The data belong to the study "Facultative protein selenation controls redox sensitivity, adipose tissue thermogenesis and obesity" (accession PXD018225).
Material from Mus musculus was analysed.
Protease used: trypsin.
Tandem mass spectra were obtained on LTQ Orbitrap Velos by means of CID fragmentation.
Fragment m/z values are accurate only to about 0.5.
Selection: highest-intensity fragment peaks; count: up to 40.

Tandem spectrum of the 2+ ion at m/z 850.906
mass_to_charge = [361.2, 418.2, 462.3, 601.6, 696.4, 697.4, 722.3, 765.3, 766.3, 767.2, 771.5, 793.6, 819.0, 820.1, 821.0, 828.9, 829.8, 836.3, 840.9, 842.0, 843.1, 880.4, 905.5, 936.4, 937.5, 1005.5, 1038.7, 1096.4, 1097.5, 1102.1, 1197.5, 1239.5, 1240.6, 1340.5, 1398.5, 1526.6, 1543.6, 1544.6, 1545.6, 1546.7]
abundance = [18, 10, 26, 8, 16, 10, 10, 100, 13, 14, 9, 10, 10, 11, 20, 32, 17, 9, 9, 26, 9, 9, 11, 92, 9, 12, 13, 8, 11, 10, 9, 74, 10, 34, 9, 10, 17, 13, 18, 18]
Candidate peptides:
#1 [TMT6plex]-MTPYVDC[Nethylmaleimide]YAQR: almost certain, 99%
Formula: C72[13C]4H114N17[15N]O22S2 | Calculated mass: 1699.7901 Da | Share of listed intensity explained: 57% | Protein match: Cytochrome c oxidase subunit 4 isoform 2, mitochondrial (Cox4i2, Q91W29) | Location: 35-45 | Organism: Mus musculus
Fragment assignments: y5 (765.3), y6 (880.4), y9 (1239.5), y10 (1340.5), b1 (361.2), b2 (462.3), b4 (722.3), b6 (936.4), b9 (1398.5), b10 (1526.6), precursor-H2O++ (842.0), y5 M+1 (766.3), b6 M+1 (937.5), y9 M+1 (1240.6)